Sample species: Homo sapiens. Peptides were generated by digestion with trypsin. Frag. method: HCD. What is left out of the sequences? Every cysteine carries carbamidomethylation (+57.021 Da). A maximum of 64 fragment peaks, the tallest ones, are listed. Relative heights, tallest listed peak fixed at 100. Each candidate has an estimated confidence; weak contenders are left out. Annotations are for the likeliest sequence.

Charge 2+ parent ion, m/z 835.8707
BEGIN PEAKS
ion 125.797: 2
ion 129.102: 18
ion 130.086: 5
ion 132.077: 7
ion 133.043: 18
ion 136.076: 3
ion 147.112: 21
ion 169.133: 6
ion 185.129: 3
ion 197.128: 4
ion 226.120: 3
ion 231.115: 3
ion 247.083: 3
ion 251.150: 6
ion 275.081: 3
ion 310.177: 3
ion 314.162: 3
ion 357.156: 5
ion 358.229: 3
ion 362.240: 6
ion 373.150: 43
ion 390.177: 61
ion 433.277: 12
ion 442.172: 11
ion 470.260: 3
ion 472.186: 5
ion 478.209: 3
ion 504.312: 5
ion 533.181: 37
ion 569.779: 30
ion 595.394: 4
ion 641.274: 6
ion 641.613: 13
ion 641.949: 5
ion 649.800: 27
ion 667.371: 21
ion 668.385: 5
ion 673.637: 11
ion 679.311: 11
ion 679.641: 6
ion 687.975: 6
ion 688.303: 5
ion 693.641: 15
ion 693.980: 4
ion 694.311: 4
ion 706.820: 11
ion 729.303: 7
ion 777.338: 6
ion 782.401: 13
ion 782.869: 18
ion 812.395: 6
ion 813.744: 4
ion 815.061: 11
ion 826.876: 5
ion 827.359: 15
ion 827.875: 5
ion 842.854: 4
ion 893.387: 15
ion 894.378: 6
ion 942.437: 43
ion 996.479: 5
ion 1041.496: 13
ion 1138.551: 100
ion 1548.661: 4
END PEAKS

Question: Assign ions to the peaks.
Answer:
129.102	y1-H2O
130.086	y1-NH3
133.043	imm C(cam)
136.076	imm Y
147.112	y1
169.133	internal-PV-CO
197.128	internal-PV
231.115	a2
247.083	internal-NC-CO
275.081	internal-NC
357.156	internal-CPV
362.240	y3
373.150	b3
433.277	y4
472.186	internal-PVCD
504.312	y5
533.181	b4
569.779	y10^2+
641.274	y11-NH3^2+
649.800	y11^2+
667.371	y6
706.820	y12^2+
729.303	b6
782.401	y7
826.876	prec-H2O^2+
827.359	prec-NH3^2+
942.437	y8
1041.496	y9
1138.551	y10

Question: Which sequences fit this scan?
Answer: [Gln->pyro-Glu]-QFNCPVCDYAASKK (prob. 0.99)